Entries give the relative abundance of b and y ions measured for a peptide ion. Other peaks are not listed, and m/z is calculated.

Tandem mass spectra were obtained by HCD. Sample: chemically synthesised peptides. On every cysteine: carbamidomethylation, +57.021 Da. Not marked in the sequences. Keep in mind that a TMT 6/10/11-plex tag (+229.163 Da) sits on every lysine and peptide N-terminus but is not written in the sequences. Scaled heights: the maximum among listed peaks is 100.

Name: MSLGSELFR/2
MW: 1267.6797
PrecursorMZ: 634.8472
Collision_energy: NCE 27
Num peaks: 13
175.119 100 y1
322.187 12 y2
361.211 76 b1
435.271 82 y3
448.243 24 b2
561.327 25 b3
618.348 13 b4
705.380 14 b5
708.367 28 y6
834.423 95 b6
908.484 44 y8
947.507 54 b7
1094.575 30 b8

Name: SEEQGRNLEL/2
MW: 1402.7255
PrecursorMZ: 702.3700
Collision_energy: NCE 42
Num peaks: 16
132.102 11 y1
261.145 8 y2
317.202 48 b1
446.245 74 b2
458.738 58 b6^2+
515.759 36 b7^2+
572.301 13 b8^2+
575.287 100 b3
636.823 33 b9^2+
644.373 5 y5
701.394 14 y6
703.346 98 b4
760.367 41 b5
829.453 25 y7
958.495 21 y8
1087.538 13 y9

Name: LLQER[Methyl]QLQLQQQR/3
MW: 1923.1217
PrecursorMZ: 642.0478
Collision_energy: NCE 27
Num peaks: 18
175.119 58 y1
343.254 42 b1
442.282 40 b5^2+
456.338 23 b2
506.311 15 b6^2+
559.295 26 y4
562.853 21 b7^2+
584.397 28 b3
606.352 100 y9^2+
626.882 61 b8^2+
672.379 35 y5
683.424 56 b9^2+
713.440 53 b4
747.454 62 b10^2+
791.445 63 y12^2+
800.437 25 y6
811.483 34 b11^2+
875.512 64 b12^2+

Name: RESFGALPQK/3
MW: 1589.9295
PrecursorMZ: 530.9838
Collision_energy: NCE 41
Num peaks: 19
193.639 2 b1^2+
252.671 1 y2^2+
258.161 3 b2^2+
301.197 34 y3^2+
375.211 4 b4^2+
376.276 67 y1
386.271 6 b1
403.722 42 b5^2+
439.240 41 b6^2+
495.782 10 b7^2+
504.334 59 y2
515.314 3 b2
544.309 1 b8^2+
601.387 100 y3
714.471 3 y4
749.414 2 b4
806.436 29 b5
877.473 45 b6
990.557 9 b7

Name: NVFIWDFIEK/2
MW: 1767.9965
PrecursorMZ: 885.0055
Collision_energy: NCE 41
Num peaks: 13
344.213 91 b1
376.276 53 y1
443.282 88 b2
505.318 45 y2
590.350 100 b3
618.402 10 y3
703.434 44 b4
765.471 39 y4
880.498 12 y5
1004.540 44 b6
1066.577 11 y6
1151.609 10 b7
1326.729 8 y8

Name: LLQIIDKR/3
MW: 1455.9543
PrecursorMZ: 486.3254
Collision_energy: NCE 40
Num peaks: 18
175.119 20 y1
266.692 100 y2^2+
324.206 2 y3^2+
343.254 25 b1
437.290 1 y5^2+
456.338 29 b2
501.319 3 y6^2+
532.377 11 y2
557.861 10 y7^2+
584.397 43 b3
647.404 3 y3
697.481 15 b4
760.488 3 y4
810.565 4 b5
873.572 3 y5
925.592 19 b6
1001.630 2 y6
1114.715 2 y7

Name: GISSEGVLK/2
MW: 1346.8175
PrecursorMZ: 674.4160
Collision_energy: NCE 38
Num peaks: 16
287.192 67 b1
376.276 100 y1
400.276 53 b2
487.308 33 b3
489.360 62 y2
574.340 21 b4
588.428 11 y3
645.450 53 y4
703.382 40 b5
760.404 49 b6
774.492 13 y5
859.472 53 b7
861.524 17 y6
948.556 36 y7
972.556 27 b8
1061.640 7 y8